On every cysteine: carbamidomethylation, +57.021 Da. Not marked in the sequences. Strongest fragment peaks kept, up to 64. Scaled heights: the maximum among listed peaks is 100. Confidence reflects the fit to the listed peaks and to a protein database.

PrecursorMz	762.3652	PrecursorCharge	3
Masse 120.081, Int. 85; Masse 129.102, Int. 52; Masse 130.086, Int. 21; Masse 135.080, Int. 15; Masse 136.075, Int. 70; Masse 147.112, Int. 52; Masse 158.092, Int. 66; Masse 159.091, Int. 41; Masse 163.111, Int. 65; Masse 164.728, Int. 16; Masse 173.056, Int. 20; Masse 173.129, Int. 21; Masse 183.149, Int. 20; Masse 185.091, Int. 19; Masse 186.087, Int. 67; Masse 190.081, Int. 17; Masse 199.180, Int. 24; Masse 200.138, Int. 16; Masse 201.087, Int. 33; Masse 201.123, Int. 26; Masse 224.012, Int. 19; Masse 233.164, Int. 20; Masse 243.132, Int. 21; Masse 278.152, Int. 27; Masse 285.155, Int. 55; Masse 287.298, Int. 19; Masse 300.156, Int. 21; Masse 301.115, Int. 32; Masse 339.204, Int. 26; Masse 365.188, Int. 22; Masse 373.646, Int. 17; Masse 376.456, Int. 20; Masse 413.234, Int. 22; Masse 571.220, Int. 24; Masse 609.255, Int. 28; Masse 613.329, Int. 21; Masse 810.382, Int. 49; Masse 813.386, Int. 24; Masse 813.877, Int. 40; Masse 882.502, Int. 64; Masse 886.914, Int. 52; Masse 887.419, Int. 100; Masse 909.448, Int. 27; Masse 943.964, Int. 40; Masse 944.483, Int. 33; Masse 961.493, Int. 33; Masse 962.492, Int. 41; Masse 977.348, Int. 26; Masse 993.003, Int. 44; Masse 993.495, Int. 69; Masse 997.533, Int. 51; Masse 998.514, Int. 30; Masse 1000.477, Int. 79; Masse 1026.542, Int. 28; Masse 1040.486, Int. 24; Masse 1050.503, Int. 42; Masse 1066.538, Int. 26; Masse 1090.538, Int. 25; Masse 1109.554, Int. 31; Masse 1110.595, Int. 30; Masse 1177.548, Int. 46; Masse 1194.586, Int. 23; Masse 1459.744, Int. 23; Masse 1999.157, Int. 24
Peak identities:
- y1 +K, 147.112
- y2 +M, 278.152
- y3 +S, 365.188
- y5 +DE, 609.255
- y14^2, 813.386
- y15^2 +F, 886.914
- y18^2 +VN[+0.9840]I, 1050.503
- b2 +NA, 186.087
- b3 +V, 285.155
- y1-18, 129.102
- y1-17, 130.086
- b16-18^2, 887.419
- a2, 158.092
- Imm-F, 120.081
- Imm-Y, 136.075
Possible peptides:
- NAVN[+0.9840]IFGLRPVDYTDDESMK (prob. 0.35)
- NAVNIFGLRPVDYTDDESMK at M+1 (prob. 0.05)

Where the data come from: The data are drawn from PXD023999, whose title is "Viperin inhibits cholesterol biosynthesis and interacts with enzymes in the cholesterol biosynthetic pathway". organism=Homo sapiens. The study asks how the antiviral protein viperin affects cholesterol biosynthesis and which proteins it binds. FLAG-tagged viperin or empty vector was expressed in HEK293T cells, and anti-FLAG immunoprecipitates were analysed by label-free proteomics in triplicate to define the viperin interactome. Peptides were generated by digestion with trypsin. The spectra come from Orbitrap Fusion, and fragmentation was by HCD.